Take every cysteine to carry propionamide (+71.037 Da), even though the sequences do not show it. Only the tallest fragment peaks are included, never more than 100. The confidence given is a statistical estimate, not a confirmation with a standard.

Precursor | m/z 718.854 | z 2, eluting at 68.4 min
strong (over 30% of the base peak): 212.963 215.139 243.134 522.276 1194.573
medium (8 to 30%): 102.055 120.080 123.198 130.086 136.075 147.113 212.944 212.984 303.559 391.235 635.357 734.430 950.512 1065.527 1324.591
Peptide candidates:
* IEEDSEVLMMIK (0.99)
Calculated mass: 1435.6939 Da; Share of listed intensity explained: 77%; Organism: Bos taurus
Peaks accounted for:
102.055,Imm-E
130.086,y1-NH3
147.113,y1
215.139,a2
243.134,b2
391.235,y3
522.276,y4
635.357,y5
734.430,y6
950.512,y8
1065.527,y9
1194.573,y10

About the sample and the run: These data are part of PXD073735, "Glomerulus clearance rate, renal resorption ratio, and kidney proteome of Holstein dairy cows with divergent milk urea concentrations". Taxon: Bos taurus. Sample details: strain: German Holstein; material: kidney cortex and medulla; medium: total mixed ration, 15% crude protein. Digested with trypsin. For these measurements the instrument was Q Exactive HF.